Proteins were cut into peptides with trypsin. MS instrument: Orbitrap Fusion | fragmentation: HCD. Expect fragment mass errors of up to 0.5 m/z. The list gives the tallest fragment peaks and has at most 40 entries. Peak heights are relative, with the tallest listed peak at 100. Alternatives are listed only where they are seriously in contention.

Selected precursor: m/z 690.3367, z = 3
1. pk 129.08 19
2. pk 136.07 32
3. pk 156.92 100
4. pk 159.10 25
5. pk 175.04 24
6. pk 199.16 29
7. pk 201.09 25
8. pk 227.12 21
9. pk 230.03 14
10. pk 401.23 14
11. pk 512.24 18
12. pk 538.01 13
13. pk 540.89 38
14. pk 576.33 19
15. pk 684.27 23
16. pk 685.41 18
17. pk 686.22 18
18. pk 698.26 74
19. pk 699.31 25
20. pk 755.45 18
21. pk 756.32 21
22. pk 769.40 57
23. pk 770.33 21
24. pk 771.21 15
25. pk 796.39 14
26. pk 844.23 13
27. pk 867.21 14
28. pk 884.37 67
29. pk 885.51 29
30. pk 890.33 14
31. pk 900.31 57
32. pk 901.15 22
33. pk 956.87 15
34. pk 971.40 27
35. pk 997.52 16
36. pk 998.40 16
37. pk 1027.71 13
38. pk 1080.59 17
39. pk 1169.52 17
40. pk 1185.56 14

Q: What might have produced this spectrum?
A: ARDLLDAELTAMAGESYSR [99%]

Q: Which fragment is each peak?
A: {"y1-H2O": 156.92, "y6": 698.26, "b8": 884.37, "y7": 769.40, "y8": 900.31, "b10-H2O^2": 540.89, "imm. Y": 136.07, "b8 isotope": 885.51, "y9": 971.40, "y6 isotope": 699.31, "y1": 175.04, "b6": 684.27, "y8 isotope": 901.15, "y7 isotope": 770.33, "b11-H2O^2": 576.33, "b7": 755.45, "b13^2": 686.22, "y4": 512.24, "b11": 1169.52, "b9": 997.52, "y11": 1185.56}

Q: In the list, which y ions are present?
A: y1, y4, y6, y7, y8, y9 and y11.

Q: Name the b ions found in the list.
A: b6, b7, b8, b9, b11 and b13.

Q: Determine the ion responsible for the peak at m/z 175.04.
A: It is y1 at m/z 175.04: the last residue (R), charge 1+.